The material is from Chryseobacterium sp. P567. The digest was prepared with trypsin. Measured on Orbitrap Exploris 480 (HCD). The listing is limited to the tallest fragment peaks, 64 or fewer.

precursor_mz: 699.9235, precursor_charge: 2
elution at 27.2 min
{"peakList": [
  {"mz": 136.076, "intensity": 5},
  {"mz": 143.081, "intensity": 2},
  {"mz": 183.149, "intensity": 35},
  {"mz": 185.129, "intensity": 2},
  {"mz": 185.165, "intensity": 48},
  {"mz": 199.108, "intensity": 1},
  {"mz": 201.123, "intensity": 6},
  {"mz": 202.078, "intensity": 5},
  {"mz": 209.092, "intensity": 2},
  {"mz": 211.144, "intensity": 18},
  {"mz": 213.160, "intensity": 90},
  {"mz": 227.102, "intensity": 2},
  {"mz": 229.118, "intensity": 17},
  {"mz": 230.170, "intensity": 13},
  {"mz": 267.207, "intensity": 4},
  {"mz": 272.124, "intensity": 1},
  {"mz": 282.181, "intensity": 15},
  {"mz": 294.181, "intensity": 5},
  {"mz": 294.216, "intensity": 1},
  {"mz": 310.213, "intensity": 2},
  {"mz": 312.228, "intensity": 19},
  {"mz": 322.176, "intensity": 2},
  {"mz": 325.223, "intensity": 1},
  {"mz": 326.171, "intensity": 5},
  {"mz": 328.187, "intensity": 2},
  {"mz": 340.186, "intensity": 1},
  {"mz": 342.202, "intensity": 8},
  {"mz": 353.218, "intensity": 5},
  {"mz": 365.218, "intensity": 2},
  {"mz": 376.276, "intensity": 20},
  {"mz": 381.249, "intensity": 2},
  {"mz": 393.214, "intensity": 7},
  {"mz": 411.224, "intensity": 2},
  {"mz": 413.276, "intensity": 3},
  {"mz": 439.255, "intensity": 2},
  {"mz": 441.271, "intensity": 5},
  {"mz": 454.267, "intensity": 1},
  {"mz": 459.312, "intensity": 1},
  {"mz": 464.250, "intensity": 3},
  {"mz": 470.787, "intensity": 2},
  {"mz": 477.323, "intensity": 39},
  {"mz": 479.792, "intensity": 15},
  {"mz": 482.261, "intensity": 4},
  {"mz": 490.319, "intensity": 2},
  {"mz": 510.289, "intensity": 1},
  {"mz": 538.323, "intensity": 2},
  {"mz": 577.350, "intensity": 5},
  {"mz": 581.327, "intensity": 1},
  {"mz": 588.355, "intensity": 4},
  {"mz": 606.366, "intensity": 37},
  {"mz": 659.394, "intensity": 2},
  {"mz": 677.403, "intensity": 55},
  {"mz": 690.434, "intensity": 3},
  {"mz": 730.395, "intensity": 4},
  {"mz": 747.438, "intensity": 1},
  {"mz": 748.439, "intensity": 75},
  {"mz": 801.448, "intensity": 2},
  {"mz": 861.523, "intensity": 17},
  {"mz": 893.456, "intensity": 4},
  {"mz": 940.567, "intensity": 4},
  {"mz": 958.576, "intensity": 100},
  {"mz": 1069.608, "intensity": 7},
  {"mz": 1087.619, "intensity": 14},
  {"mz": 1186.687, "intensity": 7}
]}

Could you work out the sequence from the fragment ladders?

The precursor appears at m/z 699.9235 with charge 2+; its neutral mass is 1397.832 Da.

Reading from the C-terminal end, the y series starts at water plus a proton (19.018):
y1 376.276: +357.258 = K(+229.16)
y2 477.323: +101.047 = T
y3 606.366: +129.043 = E
y4 677.403: +71.037 = A
y5 748.439: +71.036 = A
y6 861.523: +113.084 = L/I
y7 958.576: +97.053 = P
y8 1087.619: +129.043 = E
y9 1186.687: +99.068 = V
From: last y ion; to: whole peptide (MH+); difference: 212.15 = tentatively L/I + V, order unknown

Reading from the N-terminal end, the b series starts at a proton (1.007):
b2 213.160: +212.153 = tentatively L/I + V, order unknown
b3 312.228: +99.068 = V
b4 441.271: +129.043 = E
b5 538.323: +97.052 = P

Partial sequence: (212.153 Da)VEPLAAETK[TMT6plex]. Each L may be isoleucine.

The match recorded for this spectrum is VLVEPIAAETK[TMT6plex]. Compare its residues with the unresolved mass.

212.153 = VL (calculated 212.152)
Calculated mass 1397.833 Da; observed 1397.832 Da.

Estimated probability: 99%
Fragment annotation: 958.576 (y7+), 213.160 (b2+), 748.439 (y5+), 677.403 (y4+), 185.165 (a2+), 477.323 (y2+), 606.366 (y3+), 183.149 (internal PI-CO), 376.276 (y1+), 312.228 (b3+), 211.144 (internal PI), 861.523 (y6+), 229.118 (internal VE), 282.181 (internal PIA), 479.792 (y7++), 1087.619 (y8+), 230.170 (tag ion), 342.202 (internal LVE), 1186.687 (y9+), 1069.608 (y8-H2O+), 201.123 (internal VE-CO), 441.271 (b4+), 353.218 (internal PIAA), 326.171 (internal VEP), 588.355 (y3-H2O+), 940.567 (y7-H2O+), 482.261 (internal PIAAE), 413.276 (a4+), 322.176 (internal EPI-H2O), 659.394 (y4-H2O+), 143.081 (internal AA), 209.092 (internal EP-H2O), 538.323 (b5+), 411.224 (internal EPIA), 185.129 (internal IA), 470.787 (y7-H2O++), 439.255 (internal LVEP), 227.102 (internal EP), 340.186 (internal EPI), 294.216 (b3-H2O+), 199.108 (internal EP-CO), 272.124 (internal AAE), 459.312 (y2-H2O+)